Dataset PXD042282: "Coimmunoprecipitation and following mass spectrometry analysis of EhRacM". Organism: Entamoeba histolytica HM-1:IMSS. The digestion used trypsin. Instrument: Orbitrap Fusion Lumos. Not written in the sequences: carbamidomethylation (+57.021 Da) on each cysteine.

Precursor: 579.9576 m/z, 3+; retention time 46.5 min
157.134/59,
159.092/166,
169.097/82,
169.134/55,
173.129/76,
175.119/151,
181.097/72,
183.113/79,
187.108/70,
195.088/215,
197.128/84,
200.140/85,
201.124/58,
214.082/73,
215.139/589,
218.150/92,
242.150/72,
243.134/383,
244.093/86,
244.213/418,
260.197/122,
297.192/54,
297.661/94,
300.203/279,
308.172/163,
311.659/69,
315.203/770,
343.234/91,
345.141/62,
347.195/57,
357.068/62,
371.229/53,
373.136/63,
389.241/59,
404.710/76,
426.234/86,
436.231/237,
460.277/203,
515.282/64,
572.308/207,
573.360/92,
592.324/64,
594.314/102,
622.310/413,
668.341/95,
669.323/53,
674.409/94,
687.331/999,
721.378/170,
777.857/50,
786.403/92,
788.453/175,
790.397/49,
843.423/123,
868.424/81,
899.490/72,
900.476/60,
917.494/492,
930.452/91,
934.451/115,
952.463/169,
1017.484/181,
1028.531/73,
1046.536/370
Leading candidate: GHIQWVSSGVN(deam)GAEPAK - 99%
Chemical formula: C76H116N22O25
Calculated mass: 1736.8482 Da
Explained intensity: 52%
Backbone bonds with an ion: 13 of 16
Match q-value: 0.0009
Protein: glutamine--tRNA ligase (EHI_062700, C4M1P6)
Residues the ladder does not order: G1-H2, A13-E14, A16-K17
Ions assigned: y2 (218.150); y3 (315.203); y5 (515.282); y6 (572.308); y7 (687.331); y8 (786.403); y9 (843.423); y10 (930.452); y11 (1017.484); b2 (195.088); b3 (308.172); b4 (436.231); b5 (622.310); b5 2+ (311.659); b6 (721.378); b7 2+ (404.710); b9 (952.463); y2-H2O (200.140); y2-NH3 (201.124); y3-H2O (297.192); y4-H2O (426.234); y7-H2O (669.323); b7-H2O (790.397); b9-H2O (934.451); a5 (594.314); int(PA) (169.097); int(VS) (187.108); int(IQ) (242.150); int(N(deam)GA) (244.093); int(N(deam)GAE) (373.136); Imm-W (159.092)